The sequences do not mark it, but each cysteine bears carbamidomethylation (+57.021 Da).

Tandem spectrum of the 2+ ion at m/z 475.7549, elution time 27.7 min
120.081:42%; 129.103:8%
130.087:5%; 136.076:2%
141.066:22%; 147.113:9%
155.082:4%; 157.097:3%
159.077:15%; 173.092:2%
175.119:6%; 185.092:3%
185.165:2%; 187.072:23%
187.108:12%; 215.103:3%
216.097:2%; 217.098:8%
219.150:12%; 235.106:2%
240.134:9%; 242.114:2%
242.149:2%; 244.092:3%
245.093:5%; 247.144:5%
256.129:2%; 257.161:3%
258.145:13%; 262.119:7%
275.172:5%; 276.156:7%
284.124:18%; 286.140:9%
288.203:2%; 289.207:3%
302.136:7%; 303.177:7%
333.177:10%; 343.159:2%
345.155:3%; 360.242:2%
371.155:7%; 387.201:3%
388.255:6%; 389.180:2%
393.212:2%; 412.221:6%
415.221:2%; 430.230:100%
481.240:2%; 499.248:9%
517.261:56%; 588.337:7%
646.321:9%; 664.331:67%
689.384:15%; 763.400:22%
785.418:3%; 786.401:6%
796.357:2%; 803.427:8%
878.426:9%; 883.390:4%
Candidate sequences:
1. FNTAELQK [0.90]
Modified residues: none; Elemental formula: C42H67N11O14; Monoisotopic mass: 949.4869 Da; Bond coverage: 6 of 7; Precursor neutral mass: 949.495 Da; Order not fixed by the main ion series: A4-E5
Annotation:
120.081:42% Imm-F; 129.103:8% y1-H2O
130.087:5% y1-NH3; 136.076:2% ?
141.066:22% ?; 147.113:9% y1
155.082:4% ?; 157.097:3% ?
159.077:15% ?; 173.092:2% ?
175.119:6% ?; 185.092:3% ?
185.165:2% ?; 187.072:23% ?
187.108:12% ?; 215.103:3% ?
216.097:2% ?; 217.098:8% ?
219.150:12% ?; 235.106:2% ?
240.134:9% ?; 242.114:2% ?
242.149:2% ?; 244.092:3% ?
245.093:5% b2-NH3; 247.144:5% ?
256.129:2% ?; 257.161:3% y2-H2O
258.145:13% y2-NH3; 262.119:7% b2
275.172:5% y2; 276.156:7% ?
284.124:18% internal TAE-H2O; 286.140:9% ?
288.203:2% ?; 289.207:3% ?
302.136:7% internal TAE; 303.177:7% ?
333.177:10% ?; 343.159:2% ?
345.155:3% b3-H2O; 360.242:2% ?
371.155:7% ?; 387.201:3% ?
388.255:6% y3; 389.180:2% ?
393.212:2% y7-H2O++; 412.221:6% ?
415.221:2% internal TAEL; 430.230:100% ?
481.240:2% ?; 499.248:9% ?
517.261:56% ?; 588.337:7% y5
646.321:9% ?; 664.331:67% ?
689.384:15% y6; 763.400:22% ?
785.418:3% y7-H2O; 786.401:6% y7-NH3
796.357:2% ?; 803.427:8% y7
878.426:9% ?; 883.390:4% ?
Probable co-eluting peptide: ADVFSPGEK [z=2] - 187.072 [b2] | 276.156 [y2] | 286.140 [b3] | 333.177 [y3] | 430.230 [y4] | 517.261 [y5] | 664.331 [y6] | 763.400 [y7] | 878.426 [y8]

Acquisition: Source species: Moorella thermoacetica ATCC 39073. Sample conditions: strain: ATCC 39073. Enzymatic digestion was performed using trypsin. How were the spectra acquired? On Orbitrap Fusion Lumos, using HCD.